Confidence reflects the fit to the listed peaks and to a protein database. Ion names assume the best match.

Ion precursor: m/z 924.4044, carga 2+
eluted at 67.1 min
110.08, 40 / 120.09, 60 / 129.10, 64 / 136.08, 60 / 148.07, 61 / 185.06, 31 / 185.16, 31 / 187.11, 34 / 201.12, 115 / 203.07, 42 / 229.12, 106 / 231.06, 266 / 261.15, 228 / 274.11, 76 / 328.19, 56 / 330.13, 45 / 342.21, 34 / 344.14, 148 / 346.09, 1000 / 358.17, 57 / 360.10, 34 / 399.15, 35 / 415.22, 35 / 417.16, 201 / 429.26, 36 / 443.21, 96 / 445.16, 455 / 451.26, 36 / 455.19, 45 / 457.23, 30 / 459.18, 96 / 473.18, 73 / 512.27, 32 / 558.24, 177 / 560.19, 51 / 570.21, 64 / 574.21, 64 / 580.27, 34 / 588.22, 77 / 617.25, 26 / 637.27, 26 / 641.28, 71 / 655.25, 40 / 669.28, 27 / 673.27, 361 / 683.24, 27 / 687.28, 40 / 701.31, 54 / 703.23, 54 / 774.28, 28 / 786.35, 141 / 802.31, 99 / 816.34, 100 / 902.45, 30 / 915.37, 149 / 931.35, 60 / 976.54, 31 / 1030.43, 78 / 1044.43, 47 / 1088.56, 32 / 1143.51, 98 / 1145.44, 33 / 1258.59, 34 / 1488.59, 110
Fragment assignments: {"201.12": "internal ID-CO", "203.07": "a2", "229.12": "internal ID", "231.06": "b2", "261.15": "y2", "328.19": "internal DVI", "330.13": "internal DDV", "342.21": "y3-H2O", "344.14": "internal DDL", "346.09": "b3", "360.10": "internal EDD", "417.16": "a4", "443.21": "internal DDVI", "445.16": "b4", "457.23": "y4-H2O", "459.18": "internal DDLD", "558.24": "b5", "655.25": "b6-H2O", "673.27": "b6", "786.35": "b7", "1030.43": "b9", "1044.43": "y9-H2O", "1145.44": "b10", "1488.59": "b13"}
Candidates:
  DDDVIDIEDDLDDVIE, 99%
Elemental formula: C76H118N16O37
Share of listed intensity explained: 65%
Bonds covered: 10 of 15
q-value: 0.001
Protein: Calnexin (CANX, P27824)
Position in protein: 25-40
Species: Homo sapiens
Observed mass: 1846.794 Da
Order taken from the database: E8-D9, L11-D13, I15-E16

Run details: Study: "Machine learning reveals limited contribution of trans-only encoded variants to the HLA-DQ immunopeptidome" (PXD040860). The biological source of the sample is Homo sapiens. Recorded for this sample: run type: fraction series; strain: IHW09063; material: HLA-homozygous B lymphoblastoid cells; medium: RPMI with 15% fetal bovine serum and sodium pyruvate; extract: HLA-DQ-bound peptides (SPVL3 antibody affinity eluate); fraction: RP-HPLC fraction 26. No digest: the peptides were measured without adding a protease. Spectrometer: TripleTOF 5600.